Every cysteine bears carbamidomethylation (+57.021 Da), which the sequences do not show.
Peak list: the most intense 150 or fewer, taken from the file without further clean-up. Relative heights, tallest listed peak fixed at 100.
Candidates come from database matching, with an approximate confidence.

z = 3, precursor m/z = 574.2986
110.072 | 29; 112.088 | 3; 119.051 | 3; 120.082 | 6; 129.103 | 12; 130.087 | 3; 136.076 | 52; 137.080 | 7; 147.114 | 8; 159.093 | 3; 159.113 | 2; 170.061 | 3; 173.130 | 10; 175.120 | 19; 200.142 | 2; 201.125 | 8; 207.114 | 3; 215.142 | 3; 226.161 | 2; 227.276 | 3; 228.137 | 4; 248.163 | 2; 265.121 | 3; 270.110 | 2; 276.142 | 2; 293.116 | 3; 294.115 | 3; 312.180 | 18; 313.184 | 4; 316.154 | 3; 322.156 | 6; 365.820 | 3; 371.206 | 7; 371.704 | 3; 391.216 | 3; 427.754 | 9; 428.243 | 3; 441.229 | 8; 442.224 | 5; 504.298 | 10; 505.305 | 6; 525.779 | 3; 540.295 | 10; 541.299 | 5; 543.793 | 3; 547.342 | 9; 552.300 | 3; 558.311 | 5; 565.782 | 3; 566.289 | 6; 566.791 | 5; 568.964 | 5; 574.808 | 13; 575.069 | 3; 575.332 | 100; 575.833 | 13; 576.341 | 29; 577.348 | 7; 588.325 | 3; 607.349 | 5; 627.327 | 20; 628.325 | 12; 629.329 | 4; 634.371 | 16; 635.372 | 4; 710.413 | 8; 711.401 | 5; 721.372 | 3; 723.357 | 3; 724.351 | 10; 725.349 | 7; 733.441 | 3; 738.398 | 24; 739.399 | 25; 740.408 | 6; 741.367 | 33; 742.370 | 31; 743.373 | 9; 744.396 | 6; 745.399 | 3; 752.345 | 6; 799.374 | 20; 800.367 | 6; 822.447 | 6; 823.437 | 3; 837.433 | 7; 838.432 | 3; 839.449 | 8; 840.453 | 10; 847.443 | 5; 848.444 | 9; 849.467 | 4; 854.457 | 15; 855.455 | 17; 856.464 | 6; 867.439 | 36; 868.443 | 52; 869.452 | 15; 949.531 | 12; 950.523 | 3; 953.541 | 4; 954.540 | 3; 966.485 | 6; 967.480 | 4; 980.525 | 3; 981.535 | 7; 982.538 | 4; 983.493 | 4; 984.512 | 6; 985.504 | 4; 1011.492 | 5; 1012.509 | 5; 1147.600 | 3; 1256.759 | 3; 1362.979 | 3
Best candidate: RAYIAYELNSVQ[+0.9840]HR (high, 99%)
Modified residues: deamidation on Q12; Molecular formula: C76H117N23O23; Precursor mass error: +2.7 ppm; Explained intensity: 43%; Bond coverage: 10 of 13; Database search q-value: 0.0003; Protein: Acetyl-CoA carboxylase 1 (ACACA, Q13085); Protein's organism: Homo sapiens; Stretches of unproven order: R1-Y3, A5-Y6
Fragment annotation:
136.08 → imm. Y
867.44 → b7
741.37 → y6
742.37 → y6 isotope
110.07 → imm. H
738.40 → b6
627.33 → y5
175.12 → y1
312.18 → y2
855.46 → y7 isotope
854.46 → y7
628.33 → y5 isotope
540.30 → y4
724.35 → y6-17
504.30 → b4
743.37 → y6 2nd isotope
839.45 → a7
441.23 → y3
137.08 → imm. Y isotope
837.43 → y7-17
725.35 → y6-17 isotope
856.46 → y7 2nd isotope
505.31 → b4 isotope
966.49 → y8-17
541.30 → y4 isotope
558.31 → b5-17
983.49 → y8
313.18 → y2 isotope
228.14 → internal LN
629.33 → y5 2nd isotope
980.53 → b8
293.12 → internal YE
723.36 → y6-18
838.43 → y7-17 isotope
316.15 → internal SVQ[+0.9840]
721.37 → b6-17
391.22 → b3
112.09 → imm. R-17
265.12 → internal YE-28
200.14 → internal LN-28

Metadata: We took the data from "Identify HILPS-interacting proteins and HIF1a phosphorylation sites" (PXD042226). The sample analysed here came from Homo sapiens. Sample conditions: material: RNA pull-down eluate; treatment: bait: biotinylated sense HILPS RNA. The protease used was trypsin. Fragmentation: HCD; instrument: Q Exactive.